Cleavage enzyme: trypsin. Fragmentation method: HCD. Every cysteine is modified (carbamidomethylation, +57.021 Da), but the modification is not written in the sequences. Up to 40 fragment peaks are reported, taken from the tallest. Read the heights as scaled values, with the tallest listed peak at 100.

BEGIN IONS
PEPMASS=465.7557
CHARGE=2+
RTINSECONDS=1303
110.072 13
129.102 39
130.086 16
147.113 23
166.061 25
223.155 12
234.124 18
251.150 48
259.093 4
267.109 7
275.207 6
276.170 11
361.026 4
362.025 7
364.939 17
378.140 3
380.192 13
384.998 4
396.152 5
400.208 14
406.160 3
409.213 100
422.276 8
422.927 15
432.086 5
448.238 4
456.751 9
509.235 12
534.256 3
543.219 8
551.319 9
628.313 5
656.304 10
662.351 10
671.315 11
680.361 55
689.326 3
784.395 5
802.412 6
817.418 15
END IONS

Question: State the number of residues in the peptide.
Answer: 7 amino acid residues.

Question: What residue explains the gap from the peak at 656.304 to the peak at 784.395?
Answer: The gap amounts to 128.091; the matching residue is lysine (K) at residue mass 128.095.

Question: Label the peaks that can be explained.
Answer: [(147.113, "y1"), (275.207, "y2"), (422.276, "y3"), (551.319, "y4"), (680.361, "y5"), (817.418, "y6"), (409.213, "y6²⁺"), (251.150, "b2"), (380.192, "b3"), (509.235, "b4"), (656.304, "b5"), (784.395, "b6"), (129.102, "y1-H2O"), (130.086, "y1-NH3"), (662.351, "y5-H2O"), (400.208, "y6-H2O²⁺"), (223.155, "a2"), (456.751, "precursor-H2O²⁺"), (259.093, "int. EE"), (267.109, "int. HE"), (276.170, "int. FK"), (378.140, "int. HEE-H2O"), (396.152, "int. HEE"), (406.160, "int. EEF"), (534.256, "int. EEFK"), (543.219, "int. HEEF"), (110.072, "imm H")]

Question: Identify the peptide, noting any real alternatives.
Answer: IHEEFKK
How sure: 99%
Lower-ranked matches: none

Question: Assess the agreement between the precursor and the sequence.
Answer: The mass error is -0.2 ppm, as the calculated m/z is 465.7558.

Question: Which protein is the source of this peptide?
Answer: MARVEL domain-containing protein 2 (MARVELD2, Q8N4S9), residues 509 to 515.